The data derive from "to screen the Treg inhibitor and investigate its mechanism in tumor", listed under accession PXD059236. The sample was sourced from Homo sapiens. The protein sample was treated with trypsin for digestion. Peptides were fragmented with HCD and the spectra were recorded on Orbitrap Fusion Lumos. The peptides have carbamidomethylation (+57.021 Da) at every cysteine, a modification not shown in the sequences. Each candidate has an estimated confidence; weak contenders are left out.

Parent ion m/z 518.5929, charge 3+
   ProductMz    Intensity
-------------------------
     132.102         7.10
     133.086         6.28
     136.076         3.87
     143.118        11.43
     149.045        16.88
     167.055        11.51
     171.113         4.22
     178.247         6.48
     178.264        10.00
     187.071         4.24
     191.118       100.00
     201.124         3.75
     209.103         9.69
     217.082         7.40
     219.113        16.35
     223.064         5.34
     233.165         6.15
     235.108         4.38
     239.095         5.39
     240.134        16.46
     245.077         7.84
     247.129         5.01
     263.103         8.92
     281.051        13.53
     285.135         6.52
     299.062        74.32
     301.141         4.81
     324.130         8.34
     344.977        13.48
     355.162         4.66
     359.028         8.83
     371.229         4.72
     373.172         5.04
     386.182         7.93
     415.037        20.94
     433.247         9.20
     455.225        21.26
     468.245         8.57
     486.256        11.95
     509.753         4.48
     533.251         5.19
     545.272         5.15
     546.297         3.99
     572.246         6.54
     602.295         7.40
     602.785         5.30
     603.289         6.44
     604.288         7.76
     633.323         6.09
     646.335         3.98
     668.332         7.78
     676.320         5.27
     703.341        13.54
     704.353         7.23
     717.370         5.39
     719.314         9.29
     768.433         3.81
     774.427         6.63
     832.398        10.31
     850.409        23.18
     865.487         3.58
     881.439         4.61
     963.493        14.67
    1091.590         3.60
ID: AFDEKLFTFHADI
Certainty: firm
PTMs: none
Chemical formula: C74H104N16O21
Calculated mass: 1552.7562 Da
Precursor error: +0.4 ppm
Share of listed intensity explained: 41%
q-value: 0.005
Protein: Albumin (ALB, P02769)
Position in protein: 524-536
Protein's organism: Bos taurus
Precursor neutral mass: 1552.757 Da
Cleavage: one end was not made by the enzyme
Order taken from the database: A1-F2, D3-E4, H10-A11
Fragment annotation: 132.102 = y1, 191.118 = a2, 219.113 = b2, 247.129 = y2, 324.130 = int HAD, 355.162 = int DEK-H2O, 371.229 = int EKL, 373.172 = int DEK, 386.182 = int TFH, 455.225 = y4, 486.256 = int DEKL, 533.251 = int FTFH, 546.297 = y9^2, 602.295 = y5, 668.332 = y11^2, 703.341 = y6, 832.398 = y7-H2O, 850.409 = y7, 963.493 = y8, 1091.590 = y9